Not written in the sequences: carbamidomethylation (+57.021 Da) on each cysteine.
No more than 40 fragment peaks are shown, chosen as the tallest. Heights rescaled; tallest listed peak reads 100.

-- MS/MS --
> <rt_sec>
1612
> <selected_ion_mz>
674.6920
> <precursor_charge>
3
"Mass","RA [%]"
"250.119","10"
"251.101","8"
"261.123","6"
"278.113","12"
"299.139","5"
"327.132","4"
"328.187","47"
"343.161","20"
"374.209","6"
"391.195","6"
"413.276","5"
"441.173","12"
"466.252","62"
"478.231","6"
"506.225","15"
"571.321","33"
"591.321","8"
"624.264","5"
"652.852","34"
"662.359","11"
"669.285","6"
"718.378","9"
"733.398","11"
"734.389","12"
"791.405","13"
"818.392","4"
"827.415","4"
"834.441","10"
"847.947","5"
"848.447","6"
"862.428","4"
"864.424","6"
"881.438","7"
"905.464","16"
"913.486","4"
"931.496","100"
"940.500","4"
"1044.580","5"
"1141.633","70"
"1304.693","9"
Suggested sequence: VIDLNYYPIPTAASSNKR
P(correct): 0.99
Alternatives: none close
Mods: none | Molecular formula: C91H144N24O28 | Theoretical neutral mass: 2021.0582 Da | Backbone bonds with an ion: 12 of 17 | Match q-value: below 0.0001 | Species: Myxococcus xanthus | Precursor neutral mass: 2021.054 Da
Assignments:
  250.119 int. NY-CO
  261.123 int. YP
  278.113 int. NY
  299.139 int. YY-CO
  327.132 int. YY
  328.187 b3
  343.161 int. DLN
  374.209 int. YPI
  391.195 int. LNY
  466.252 y9^2
  506.225 int. DLNY
  571.321 y11^2
  591.321 y5
  652.852 y12^2
  662.359 y6
  718.378 b6
  733.398 y7
  734.389 y13^2
  791.405 y14^2
  834.441 y8
  847.947 y15^2
  848.447 y15^2 iso1
  881.438 b7
  905.464 y16^2
  913.486 y9-H2O
  931.496 y9
  1044.580 y10
  1141.633 y11
  1304.693 y12

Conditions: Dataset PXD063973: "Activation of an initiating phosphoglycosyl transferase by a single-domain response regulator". The sample originates from Myxococcus xanthus DK 1622. Conditions of this sample: strain: DK1622 background; material: cells. For digestion, trypsin was used. Spectra were recorded on Orbitrap Exploris 480 using HCD fragmentation.